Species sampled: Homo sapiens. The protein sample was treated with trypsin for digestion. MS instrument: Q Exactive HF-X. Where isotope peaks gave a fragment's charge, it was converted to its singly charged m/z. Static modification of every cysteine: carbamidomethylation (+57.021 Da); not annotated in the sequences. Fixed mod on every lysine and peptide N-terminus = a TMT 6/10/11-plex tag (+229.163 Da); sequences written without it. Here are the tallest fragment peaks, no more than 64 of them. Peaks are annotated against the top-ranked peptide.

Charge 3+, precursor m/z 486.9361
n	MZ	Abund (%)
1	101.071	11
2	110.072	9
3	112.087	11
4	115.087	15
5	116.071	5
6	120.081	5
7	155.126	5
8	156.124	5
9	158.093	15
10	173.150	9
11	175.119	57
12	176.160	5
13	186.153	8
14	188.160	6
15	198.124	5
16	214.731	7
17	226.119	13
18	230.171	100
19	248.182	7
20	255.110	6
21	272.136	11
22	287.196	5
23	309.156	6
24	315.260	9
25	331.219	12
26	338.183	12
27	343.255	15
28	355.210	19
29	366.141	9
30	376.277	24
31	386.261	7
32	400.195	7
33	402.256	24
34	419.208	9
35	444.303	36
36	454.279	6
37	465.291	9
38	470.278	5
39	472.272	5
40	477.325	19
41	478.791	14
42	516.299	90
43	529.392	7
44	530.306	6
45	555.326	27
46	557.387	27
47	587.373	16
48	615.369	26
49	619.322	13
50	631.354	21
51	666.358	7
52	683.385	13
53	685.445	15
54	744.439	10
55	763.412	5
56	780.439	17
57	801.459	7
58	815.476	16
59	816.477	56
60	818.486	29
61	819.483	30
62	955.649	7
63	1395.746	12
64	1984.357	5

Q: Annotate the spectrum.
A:
m/z 175.119: y1 +R
m/z 419.208: y3 +PM(ox)
m/z 619.322: y5 +TV
m/z 331.219: b1 +T
m/z 402.256: b2 +A
m/z 516.299: b3 +N
m/z 615.369: b4 +V
m/z 158.093: y1-17
m/z 355.210: y3-64
m/z 454.279: y4-64
m/z 555.326: y5-64
m/z 683.385: y6-64
m/z 780.439: y7-64
m/z 587.373: a4
m/z 101.071: imm(Q)
m/z 112.087: imm(R-17)
m/z 230.171: intact tag

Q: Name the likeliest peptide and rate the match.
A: TANVPQTVPM(ox)R
Estimated probability: 99%